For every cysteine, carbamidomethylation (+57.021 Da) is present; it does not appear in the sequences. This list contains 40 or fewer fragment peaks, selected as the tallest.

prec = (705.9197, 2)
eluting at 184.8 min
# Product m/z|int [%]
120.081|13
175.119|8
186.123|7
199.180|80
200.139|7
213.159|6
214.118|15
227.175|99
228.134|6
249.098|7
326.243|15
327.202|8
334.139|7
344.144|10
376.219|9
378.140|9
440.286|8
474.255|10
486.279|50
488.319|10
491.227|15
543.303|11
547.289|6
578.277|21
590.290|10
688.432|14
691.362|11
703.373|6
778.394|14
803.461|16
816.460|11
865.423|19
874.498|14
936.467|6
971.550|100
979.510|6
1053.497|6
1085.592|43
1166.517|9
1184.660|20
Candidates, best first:
  LLVNPADTVSLLR | 99%
Precursor error: +0.4 ppm | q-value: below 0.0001 | Measured neutral mass: 1409.825 Da | Order not shown by the fragments: T8-V9, S10-L12
Interpreted peaks:
175.119: y1
488.319: y4
688.432: y6
803.461: y7
874.498: y8
971.550: y9
486.279: y9^2
1085.592: y10
543.303: y10^2
1184.660: y11
227.175: b2
326.243: b3
440.286: b4
199.180: a2
186.123: int VN-28
213.159: int LV
214.118: int VN
327.202: int LVN

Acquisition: Sample details: organism: Synechococcus; treatment: cyanophage infection. enzyme=trypsin. MS2 spectra: HCD, acquired on Q Exactive.